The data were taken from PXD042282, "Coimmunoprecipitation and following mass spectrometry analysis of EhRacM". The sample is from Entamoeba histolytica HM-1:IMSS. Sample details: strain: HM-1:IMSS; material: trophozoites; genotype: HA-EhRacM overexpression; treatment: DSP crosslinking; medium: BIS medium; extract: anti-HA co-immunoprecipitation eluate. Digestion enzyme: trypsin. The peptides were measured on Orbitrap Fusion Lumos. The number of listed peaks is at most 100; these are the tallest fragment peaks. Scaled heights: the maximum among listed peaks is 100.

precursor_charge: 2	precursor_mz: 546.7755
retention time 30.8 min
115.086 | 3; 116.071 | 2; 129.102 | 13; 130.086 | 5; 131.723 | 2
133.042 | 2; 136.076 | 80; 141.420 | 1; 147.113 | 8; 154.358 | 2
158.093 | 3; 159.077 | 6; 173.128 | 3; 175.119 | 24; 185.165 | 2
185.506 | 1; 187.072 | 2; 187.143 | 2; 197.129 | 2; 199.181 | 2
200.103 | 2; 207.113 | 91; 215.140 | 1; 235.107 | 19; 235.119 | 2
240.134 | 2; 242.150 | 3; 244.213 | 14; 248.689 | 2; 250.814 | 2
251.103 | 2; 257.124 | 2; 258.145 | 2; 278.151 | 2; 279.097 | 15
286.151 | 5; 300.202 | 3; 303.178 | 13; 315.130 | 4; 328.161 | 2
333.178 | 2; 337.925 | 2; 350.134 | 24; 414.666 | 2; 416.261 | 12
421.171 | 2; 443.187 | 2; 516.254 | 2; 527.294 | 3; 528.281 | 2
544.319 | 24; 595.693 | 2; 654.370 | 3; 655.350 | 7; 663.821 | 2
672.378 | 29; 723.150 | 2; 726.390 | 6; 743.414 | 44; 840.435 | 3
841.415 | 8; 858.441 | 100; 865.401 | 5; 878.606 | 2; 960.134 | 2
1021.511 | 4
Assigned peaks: y1 (175.119), y2 (303.178), y3 (416.261), y4 (544.319), y5 (672.378), y6 (743.414), y7 (858.441), y8 (1021.511), b2 (235.107), b3 (350.134), b4 (421.171), y1-NH3 (158.093), y2-NH3 (286.151), y4-NH3 (527.294), y5-NH3 (655.350), y6-NH3 (726.390), y7-H2O (840.435), y7-NH3 (841.415), a2 (207.113), DA-CO internal (159.077), DA internal (187.072), AQ internal (200.103), QI internal (242.150), YD-CO internal (251.103), QQ internal (257.124), YD internal (279.097), DAQ internal (315.130), AQQ internal (328.161), DAQQ internal (443.187), Imm-Y (136.076)
Best match: AYDAQQIQR (confident, 99%)
Mods: none
Calculated mass: 1091.5360 Da
Precursor mass error: +0.4 ppm
Bond coverage: 8 of 8
Protein's organism: Entamoeba histolytica
Residues whose order the peaks leave open: none